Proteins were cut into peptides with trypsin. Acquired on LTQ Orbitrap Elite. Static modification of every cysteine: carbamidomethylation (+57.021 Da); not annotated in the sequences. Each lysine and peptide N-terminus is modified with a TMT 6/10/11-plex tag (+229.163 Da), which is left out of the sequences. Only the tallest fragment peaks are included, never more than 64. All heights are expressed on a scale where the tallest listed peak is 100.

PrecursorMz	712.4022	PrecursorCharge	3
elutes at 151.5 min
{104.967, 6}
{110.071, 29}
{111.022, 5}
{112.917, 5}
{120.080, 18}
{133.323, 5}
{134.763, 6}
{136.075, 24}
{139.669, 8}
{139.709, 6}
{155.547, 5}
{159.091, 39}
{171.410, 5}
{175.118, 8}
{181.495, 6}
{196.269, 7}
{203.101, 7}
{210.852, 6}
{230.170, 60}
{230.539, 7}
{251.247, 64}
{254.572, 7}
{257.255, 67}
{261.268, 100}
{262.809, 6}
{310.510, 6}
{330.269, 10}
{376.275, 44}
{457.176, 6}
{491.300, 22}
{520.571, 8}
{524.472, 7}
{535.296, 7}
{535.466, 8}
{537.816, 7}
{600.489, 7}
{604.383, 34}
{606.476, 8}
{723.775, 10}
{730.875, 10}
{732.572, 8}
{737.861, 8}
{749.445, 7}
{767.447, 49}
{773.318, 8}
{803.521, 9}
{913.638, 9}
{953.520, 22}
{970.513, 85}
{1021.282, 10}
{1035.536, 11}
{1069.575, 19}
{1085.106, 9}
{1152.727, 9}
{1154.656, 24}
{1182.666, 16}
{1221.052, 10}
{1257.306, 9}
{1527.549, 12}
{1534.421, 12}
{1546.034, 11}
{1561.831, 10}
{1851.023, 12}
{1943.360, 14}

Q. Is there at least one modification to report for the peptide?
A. Yes. To be listed: deamidation on N5.

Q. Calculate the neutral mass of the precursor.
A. A neutral mass of 2134.185 Da follows from (m/z − 1.00728) × 3.

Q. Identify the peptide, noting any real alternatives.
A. VRPTN(+0.98)GDVIWYLDK
Chance of being right: 90%

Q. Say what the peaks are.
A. 376.275 -> y1; 491.300 -> y2; 604.383 -> y3; 767.447 -> y4; 953.520 -> y5; 970.513 -> b7; 1069.575 -> b8; 535.296 -> b8^2+; 1182.666 -> b9; 749.445 -> y4-18; 136.075 -> immonium Y; 159.091 -> immonium W; 230.170 -> cleaved tag

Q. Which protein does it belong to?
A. 6-phosphogluconolactonase (MGAL_10B018341, A0A8B6DR60), residues 220 to 233.

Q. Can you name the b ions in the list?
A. b7, b8 and b9.